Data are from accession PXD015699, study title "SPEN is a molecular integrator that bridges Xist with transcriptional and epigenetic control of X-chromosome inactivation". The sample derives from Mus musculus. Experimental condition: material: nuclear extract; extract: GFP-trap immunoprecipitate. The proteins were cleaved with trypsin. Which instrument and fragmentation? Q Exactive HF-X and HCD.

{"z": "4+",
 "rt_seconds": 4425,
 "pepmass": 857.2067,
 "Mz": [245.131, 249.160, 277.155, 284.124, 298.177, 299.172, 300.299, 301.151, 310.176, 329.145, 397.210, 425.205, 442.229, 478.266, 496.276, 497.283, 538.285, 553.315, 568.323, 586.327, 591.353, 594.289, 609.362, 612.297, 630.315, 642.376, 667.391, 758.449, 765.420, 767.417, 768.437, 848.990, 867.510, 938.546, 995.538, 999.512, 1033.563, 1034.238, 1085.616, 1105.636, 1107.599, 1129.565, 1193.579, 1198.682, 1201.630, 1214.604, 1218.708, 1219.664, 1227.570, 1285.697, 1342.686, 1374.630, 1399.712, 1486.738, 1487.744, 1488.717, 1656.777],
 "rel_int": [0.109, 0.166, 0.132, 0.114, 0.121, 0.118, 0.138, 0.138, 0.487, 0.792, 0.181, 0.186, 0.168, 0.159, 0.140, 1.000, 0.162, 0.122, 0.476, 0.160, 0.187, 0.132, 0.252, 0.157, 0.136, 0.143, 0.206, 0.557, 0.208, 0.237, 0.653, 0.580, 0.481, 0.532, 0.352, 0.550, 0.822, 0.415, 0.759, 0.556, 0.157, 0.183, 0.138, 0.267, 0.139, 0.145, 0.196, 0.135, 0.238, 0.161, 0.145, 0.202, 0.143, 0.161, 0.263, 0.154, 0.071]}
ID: DNVILSDIRKPPAHVFHSGPFVYANILDYK, probable, 90%
Precursor error: +1.3 ppm
Bonds covered: 10 of 29
Protein match: L-threonine 3-dehydrogenase, mitochondrial (Tdh, Q8K3F7)
Measured neutral mass: 3424.798 Da
Fragment matches: y2 at 310.176 | y3 at 425.205 | y4 at 538.285 | y6 at 765.420 | y8 at 999.512 | y11 at 1342.686 | y12 at 1399.712 | y13 at 1486.738 | y26+++ at 995.538 | b3 at 329.145 | b4 at 442.229 | b19-H2O++ at 1033.563 | a3 at 301.151 | internal ANI at 299.172 | y13 iso1 at 1487.744